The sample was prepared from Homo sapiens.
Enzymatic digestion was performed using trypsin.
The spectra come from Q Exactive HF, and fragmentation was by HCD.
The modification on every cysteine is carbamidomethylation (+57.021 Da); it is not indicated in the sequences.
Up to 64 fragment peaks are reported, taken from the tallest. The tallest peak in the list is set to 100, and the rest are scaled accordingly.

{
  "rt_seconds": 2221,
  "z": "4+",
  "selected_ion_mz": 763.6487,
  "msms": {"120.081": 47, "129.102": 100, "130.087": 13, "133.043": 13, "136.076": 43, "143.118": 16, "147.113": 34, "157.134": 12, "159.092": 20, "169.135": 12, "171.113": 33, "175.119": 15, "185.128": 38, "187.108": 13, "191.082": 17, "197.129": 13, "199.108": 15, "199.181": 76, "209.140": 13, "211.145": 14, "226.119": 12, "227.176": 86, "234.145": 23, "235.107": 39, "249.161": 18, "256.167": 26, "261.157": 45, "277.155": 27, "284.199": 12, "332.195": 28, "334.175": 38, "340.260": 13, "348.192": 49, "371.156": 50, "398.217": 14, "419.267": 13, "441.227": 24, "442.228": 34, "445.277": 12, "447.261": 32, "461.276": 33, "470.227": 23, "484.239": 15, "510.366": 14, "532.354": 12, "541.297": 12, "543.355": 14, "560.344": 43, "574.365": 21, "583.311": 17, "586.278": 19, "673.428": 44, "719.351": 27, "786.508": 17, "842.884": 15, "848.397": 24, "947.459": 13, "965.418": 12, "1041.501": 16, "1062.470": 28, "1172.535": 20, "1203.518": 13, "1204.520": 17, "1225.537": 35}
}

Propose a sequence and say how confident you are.
1. LLIYAVLPTGDVIGDSAKYDVENCLANK (prob. 99%)

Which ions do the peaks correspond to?
147.11: y1
261.16: y2
332.20: y3
445.28: y4
719.35: y6
848.40: y7
947.46: y8
1062.47: y9
1225.54: y10
227.18: b2
340.26: b3
574.37: b5
673.43: b6
786.51: b7
129.10: y1-H2O
130.09: y1-NH3
199.18: a2
284.20: int(AVL)
334.18: int(YAV)
348.19: int(IYA)
371.16: int(PTGD)
447.26: int(IYAV)
461.28: int(LIYA)
470.23: int(PTGDV)
583.31: int(PTGDVI)
133.04: C(cam) immonium
136.08: Y immonium

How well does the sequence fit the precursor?
The expected m/z is 763.6481, making the error +0.7 ppm.